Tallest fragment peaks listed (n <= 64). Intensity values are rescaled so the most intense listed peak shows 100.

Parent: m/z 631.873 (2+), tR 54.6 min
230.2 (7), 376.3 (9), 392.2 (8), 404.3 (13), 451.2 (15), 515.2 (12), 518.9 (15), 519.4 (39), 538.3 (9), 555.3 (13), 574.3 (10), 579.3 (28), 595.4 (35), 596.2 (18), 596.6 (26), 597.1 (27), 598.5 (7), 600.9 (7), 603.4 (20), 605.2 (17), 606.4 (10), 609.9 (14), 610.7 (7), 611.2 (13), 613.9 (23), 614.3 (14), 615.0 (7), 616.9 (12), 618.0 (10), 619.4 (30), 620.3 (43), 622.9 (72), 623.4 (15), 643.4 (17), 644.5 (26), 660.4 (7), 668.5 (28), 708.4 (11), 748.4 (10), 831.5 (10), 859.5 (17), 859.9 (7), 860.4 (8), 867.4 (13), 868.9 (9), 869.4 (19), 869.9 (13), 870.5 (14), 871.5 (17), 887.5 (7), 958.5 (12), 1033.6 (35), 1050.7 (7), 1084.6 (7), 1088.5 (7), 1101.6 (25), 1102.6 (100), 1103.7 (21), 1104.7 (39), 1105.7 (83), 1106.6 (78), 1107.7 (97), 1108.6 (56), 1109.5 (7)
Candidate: (+304.21)-AGADIVVTGR
Chance of being right: 0.60
Other possibilities: none
Assignments:
- y6, 644.5
- y9 +GAD, 887.5
- b1 +(+304.21)-A, 376.3
- b4 +GAD, 619.4
- b6 +IV, 831.5
- b9 +VTG, 1088.5
- y9-H2O, 869.4
- p-H2O²⁺, 622.9

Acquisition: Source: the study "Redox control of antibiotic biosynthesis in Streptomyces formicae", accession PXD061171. Organism of origin: Streptomyces formicae. Sample details: material: whole-cell biomass; medium: SFM agar; time: 5 days growth. For digestion, trypsin was used. MS/MS on Orbitrap Eclipse, fragmentation by CID. Fragment tolerance: 0.5 m/z.